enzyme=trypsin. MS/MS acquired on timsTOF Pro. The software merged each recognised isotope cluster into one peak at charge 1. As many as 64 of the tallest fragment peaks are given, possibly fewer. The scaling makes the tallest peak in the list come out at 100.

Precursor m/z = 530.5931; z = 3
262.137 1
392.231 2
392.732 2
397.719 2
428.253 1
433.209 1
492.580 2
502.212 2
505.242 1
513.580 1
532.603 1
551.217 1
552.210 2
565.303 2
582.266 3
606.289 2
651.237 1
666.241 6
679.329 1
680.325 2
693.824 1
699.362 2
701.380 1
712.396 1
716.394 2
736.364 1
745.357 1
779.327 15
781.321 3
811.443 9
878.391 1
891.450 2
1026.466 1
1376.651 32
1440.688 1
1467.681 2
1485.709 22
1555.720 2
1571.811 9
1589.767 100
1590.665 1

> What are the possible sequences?
NVK(+86.04)HFVLDEC(+57.02)DK
Certainty: 0.85

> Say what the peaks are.
262.14 [y2], 397.72 [b6-NH3(2+)], 428.25 [b3], 492.58 [y11(3+)], 551.22 [y4], 565.30 [b4], 666.24 [y5], 680.33 [y10-NH3(2+)], 779.33 [y6], 811.44 [b6], 878.39 [y7], 1376.65 [y10], 1589.77 [precursor]